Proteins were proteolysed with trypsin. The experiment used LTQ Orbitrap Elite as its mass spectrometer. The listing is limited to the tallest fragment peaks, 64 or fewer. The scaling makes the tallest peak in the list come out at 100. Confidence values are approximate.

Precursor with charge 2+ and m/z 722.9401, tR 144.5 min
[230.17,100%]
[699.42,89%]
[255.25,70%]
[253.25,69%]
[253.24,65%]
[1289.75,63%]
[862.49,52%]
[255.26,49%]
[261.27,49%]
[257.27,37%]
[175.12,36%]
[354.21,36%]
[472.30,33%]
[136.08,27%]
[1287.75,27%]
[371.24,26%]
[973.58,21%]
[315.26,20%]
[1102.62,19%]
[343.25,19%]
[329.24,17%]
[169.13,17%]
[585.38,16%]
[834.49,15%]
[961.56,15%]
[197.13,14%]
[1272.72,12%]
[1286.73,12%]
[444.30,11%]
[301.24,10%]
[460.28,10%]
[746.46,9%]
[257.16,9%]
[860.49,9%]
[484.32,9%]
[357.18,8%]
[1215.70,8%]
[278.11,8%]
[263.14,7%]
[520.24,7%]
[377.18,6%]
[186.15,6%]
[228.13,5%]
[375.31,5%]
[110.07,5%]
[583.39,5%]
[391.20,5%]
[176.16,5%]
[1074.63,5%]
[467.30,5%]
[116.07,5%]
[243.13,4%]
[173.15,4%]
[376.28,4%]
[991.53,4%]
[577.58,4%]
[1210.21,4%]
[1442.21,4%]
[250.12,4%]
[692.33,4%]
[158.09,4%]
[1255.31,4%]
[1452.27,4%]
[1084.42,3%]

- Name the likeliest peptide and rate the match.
  (+229.16)-LEINYVIPVR
Confidence in the match: 99%
Other possibilities: none close

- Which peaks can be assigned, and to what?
  cleaved tag 230.17, b4 699.42, b5 862.49, y1 175.12, y3-17 354.21, b2 472.30, imm Y 136.08, y3 371.24, y8 973.58, a1 315.26, y9 1102.62, b1 343.25, b3 585.38, a5 834.49, b6 961.56, a2 444.30, y6 746.46, y2-17 257.16, y7 860.49, y4 484.32, EIN internal 357.18, EINY internal 520.24, NYV internal 377.18, y5 583.39, INY internal 391.20, b7 1074.63, y4-17 467.30, y1-17 158.09

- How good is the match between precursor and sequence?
  The theoretical m/z is 722.9399, which gives an error of +0.3 ppm.

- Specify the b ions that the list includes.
  b1, b2, b3, b4, b5, b6 and b7.